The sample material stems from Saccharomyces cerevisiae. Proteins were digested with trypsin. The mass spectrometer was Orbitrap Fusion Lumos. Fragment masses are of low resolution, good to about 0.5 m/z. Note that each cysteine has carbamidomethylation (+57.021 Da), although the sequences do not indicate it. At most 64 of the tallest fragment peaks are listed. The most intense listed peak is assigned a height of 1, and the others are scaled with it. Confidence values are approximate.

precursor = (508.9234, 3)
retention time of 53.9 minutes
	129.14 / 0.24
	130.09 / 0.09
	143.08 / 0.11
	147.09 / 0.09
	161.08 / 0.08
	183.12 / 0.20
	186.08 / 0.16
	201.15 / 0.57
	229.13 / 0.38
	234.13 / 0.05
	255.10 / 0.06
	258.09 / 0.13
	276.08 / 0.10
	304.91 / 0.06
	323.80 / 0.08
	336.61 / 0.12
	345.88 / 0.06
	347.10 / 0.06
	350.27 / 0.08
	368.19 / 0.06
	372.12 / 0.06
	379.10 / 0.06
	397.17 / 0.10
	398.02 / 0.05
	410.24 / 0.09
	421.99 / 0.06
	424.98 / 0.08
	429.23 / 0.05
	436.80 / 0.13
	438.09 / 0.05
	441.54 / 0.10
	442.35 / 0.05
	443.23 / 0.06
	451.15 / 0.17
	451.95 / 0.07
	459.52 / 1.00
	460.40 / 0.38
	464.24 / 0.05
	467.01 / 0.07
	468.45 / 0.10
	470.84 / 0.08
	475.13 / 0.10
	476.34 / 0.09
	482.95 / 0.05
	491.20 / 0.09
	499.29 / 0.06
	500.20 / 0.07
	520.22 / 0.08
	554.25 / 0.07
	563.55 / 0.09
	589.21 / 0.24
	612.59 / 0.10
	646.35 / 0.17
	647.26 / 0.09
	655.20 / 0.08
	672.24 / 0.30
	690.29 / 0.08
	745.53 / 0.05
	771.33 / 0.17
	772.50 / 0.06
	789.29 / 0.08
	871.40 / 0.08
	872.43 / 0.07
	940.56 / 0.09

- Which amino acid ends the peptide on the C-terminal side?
  K (lysine).

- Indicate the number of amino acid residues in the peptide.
  The peptide is 15 residues long.

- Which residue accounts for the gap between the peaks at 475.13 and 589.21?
  They sit 114.08 apart, and that matches asparagine (N) (residue mass 114.04).

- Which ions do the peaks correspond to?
  y1 = 147.09; y2 = 234.13; y3 = 347.10; y5 = 475.13; y6 = 589.21; y7++ = 323.80; y9 = 871.40; y12++ = 612.59; b11++ = 554.25; b14++ = 690.29; y10-H3PO4++ = 470.84; b9-H2O++ = 459.52; a2 = 161.08; y7 or b13++ = 646.35

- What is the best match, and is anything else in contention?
  STIGKS(+79.97)PQGNGALSK (90%)

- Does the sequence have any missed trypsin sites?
  Missed cleavage count: 1; located after K5.

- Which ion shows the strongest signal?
  Ion b9-H2O++ is the peak at m/z 459.52: the first 9 residues (STIGKSPQG), charge 2+ after loss of water.

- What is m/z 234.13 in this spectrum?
  The peak at m/z 234.13 is the ion y2, which here means the last 2 residues (SK), charge 1+.